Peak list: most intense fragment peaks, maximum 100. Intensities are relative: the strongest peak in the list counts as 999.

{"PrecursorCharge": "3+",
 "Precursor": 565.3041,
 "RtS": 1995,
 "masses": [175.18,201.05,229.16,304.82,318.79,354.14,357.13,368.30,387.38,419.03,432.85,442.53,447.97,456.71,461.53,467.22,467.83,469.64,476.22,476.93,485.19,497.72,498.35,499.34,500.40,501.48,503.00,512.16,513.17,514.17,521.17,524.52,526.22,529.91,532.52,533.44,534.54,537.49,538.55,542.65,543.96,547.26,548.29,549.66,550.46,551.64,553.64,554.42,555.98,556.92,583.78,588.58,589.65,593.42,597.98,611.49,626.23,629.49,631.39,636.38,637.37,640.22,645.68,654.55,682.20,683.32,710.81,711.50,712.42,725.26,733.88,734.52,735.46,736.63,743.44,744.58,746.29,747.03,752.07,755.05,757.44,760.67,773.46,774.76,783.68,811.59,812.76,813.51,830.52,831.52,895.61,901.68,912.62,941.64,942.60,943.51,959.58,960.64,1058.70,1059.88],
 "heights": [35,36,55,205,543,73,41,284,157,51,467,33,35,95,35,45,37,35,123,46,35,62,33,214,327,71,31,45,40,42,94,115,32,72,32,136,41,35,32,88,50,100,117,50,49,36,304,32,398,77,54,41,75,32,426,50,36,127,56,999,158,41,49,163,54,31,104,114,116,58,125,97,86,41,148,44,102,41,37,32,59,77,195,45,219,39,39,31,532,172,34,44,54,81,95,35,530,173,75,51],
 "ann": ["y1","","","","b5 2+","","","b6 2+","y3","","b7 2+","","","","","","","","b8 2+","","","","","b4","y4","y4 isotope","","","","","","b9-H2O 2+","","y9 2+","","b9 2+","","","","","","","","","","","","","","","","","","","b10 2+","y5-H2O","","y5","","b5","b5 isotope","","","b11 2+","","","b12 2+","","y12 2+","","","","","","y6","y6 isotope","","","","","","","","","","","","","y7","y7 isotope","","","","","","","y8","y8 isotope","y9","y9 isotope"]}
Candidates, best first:
#1 [+57.0215]-GRVEHVESNEILVR: 55%
#2 GRVEH[+57.0215]VESNEILVR: 10%
Observed mass: 1692.890 Da

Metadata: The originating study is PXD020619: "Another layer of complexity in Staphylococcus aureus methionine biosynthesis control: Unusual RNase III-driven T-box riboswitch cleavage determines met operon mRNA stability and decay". Sample species: Staphylococcus aureus subsp. aureus str. Newman. Sample conditions: strain: Newman; material: cells; medium: chemically defined medium without methionine; treatment: methionine addition after methionine deprivation; dose: 10 mM methionine; time: 60 min after methionine addition; method: Orbitrap Elite, label-free. The proteins had been digested by trypsin. The spectra were recorded with CID fragmentation. Fragment tolerance: 0.5 m/z.